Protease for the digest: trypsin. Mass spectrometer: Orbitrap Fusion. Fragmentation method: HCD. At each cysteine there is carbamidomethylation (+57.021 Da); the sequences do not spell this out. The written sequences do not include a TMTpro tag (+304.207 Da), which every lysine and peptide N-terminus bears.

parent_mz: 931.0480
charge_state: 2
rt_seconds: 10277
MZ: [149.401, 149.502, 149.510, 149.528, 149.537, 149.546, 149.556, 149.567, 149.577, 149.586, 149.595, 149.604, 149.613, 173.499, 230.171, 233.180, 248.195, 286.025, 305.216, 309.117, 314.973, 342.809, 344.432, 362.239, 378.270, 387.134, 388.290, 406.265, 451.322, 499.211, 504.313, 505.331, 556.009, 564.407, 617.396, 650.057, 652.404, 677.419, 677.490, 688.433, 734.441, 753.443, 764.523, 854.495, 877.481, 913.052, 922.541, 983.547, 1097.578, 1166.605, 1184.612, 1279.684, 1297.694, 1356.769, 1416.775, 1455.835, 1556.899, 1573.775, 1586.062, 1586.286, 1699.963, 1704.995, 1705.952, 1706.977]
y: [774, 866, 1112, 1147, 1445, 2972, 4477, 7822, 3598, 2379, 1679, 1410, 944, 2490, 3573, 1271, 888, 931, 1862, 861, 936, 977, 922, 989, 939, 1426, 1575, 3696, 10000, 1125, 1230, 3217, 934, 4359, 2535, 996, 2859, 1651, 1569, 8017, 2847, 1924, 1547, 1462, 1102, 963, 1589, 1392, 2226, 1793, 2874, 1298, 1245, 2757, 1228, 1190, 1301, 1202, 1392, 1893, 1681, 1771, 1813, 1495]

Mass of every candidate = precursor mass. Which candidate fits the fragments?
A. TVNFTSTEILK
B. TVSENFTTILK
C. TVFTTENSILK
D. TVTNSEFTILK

Result: C, TVFTTENSILK. b and y ions that find a matching peak: 9 for A, 9 for B, 16 for C and 9 for D.

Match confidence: 0.99
Peak annotations:
451.322 y1
564.407 y2
406.265 b1
505.331 b2
1184.612 b8
652.404 b3
1356.769 y9
1097.578 b7
753.443 b4
305.216 tag ion
1166.605 b8-H2O
922.541 p-NH3^2+
677.490 y3
764.523 y4
854.495 b5
983.547 b6
1279.684 b9-H2O
1297.694 b9
504.313 y6^2+
1455.835 y10
378.270 a1